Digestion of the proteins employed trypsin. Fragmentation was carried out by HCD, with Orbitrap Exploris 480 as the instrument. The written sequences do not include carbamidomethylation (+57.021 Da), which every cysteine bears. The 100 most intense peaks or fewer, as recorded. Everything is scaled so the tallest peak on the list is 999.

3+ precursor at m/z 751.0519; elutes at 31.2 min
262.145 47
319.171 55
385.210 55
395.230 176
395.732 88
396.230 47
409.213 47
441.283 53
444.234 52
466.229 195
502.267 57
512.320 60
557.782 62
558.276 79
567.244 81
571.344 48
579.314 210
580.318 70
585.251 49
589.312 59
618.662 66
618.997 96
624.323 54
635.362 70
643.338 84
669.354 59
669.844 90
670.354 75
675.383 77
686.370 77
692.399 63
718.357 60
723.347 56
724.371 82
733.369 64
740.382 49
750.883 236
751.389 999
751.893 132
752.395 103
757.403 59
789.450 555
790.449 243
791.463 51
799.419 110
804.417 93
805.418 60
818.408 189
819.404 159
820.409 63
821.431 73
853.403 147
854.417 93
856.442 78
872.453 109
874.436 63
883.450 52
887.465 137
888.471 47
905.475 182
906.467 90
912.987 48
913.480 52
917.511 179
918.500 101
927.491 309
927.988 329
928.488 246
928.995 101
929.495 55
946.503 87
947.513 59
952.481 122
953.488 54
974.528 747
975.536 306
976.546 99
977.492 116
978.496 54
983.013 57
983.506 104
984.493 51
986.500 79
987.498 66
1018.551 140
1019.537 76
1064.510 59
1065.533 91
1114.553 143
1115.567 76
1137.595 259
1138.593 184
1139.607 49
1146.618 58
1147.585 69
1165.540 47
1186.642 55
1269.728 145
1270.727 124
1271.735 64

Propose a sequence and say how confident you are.
IKDITDWNQYGGAPILGFDK 99%

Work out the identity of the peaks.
{"409.21": "y3", "466.23": "y4", "579.31": "y5", "692.40": "y6", "789.45": "y7", "395.23": "y7²⁺", "917.51": "y9", "974.53": "y10", "1137.60": "y11", "571.34": "b5", "686.37": "b6", "872.45": "b7", "986.50": "b8", "1114.55": "b9", "557.78": "b9²⁺", "624.32": "y12-H2O²⁺", "669.35": "b6-NH3", "723.35": "b13-NH3²⁺", "395.73": "y7²⁺ M+1", "396.23": "y7²⁺ M+2", "580.32": "y5 M+1", "790.45": "y7 M+1", "975.54": "y10 M+1", "976.55": "y10 M+2", "987.50": "b8 M+1", "1138.59": "y11 M+1"}
Probable second peptide in the scan: KAAAVAYETLQPDDGSLPLLKPMSEVAGK (4+, m/z 750.65): b5 441.28, b6 512.32, b7 675.38, y8 818.41, b9 905.48, y9 946.50, b10 1018.55, b11 1146.62, y12 1269.73